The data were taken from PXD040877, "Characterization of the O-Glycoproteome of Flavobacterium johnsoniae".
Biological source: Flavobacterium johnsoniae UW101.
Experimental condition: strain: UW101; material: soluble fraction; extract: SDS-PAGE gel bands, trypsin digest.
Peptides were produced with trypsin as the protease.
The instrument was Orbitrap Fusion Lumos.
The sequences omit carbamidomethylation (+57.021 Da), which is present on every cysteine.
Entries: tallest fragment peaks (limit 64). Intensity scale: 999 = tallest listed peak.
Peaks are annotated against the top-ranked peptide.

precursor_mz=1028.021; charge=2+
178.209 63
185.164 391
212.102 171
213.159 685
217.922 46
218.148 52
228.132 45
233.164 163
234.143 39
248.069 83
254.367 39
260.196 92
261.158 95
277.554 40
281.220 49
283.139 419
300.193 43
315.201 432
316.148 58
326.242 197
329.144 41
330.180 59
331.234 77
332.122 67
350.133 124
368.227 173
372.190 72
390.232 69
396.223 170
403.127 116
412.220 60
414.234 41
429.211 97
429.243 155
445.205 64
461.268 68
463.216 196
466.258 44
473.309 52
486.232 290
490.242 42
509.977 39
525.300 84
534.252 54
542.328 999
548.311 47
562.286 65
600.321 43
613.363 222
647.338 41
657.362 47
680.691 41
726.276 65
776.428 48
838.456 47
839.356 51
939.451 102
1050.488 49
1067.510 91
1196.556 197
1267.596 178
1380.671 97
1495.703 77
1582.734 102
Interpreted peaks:
| m/z | ion |
|---|---|
| 260.196 | y2 +IK |
| 331.234 | y3 +A |
| 542.328 | y5 +PN |
| 613.363 | y6 +A |
| 776.428 | y7 +Y |
| 939.451 | y8 +M[+31.9898] |
| 1067.510 | y9 +Q |
| 1196.556 | y10 +E |
| 1267.596 | y11 +A |
| 1380.671 | y12 +L |
| 1495.703 | y13 +D |
| 1582.734 | y14 +S |
| 213.159 | b2 +IV |
| 326.242 | b3 +I |
| 473.309 | b4 +F |
| 525.300 | y5-NH3 |
| 1050.488 | y9-NH3 |
| 657.362 | b6-H2O |
| 185.164 | a2 |
| 212.102 | int. PN |
| 233.164 | int. IF-CO |
| 261.158 | int. IF |
| 283.139 | int. APN |
| 316.148 | int. SDL |
| 329.144 | int. AEQ |
| 332.122 | int. FSD-H2O |
| 350.133 | int. FSD |
| 396.223 | int. PNAI |
| 463.216 | int. IFSD |
Rank 1: IVIFSDLAEQM[+31.9898]YAPNAIK, 90%
Modifications: dioxidation on M11; Calculated mass: 2054.0394 Da; Bond coverage: 14 of 17; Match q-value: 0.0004; Protein: Two component transcriptional regulator, LuxR family (Fjoh_1791, A5FJ00); Location: 78-95; Observed mass: 2054.027 Da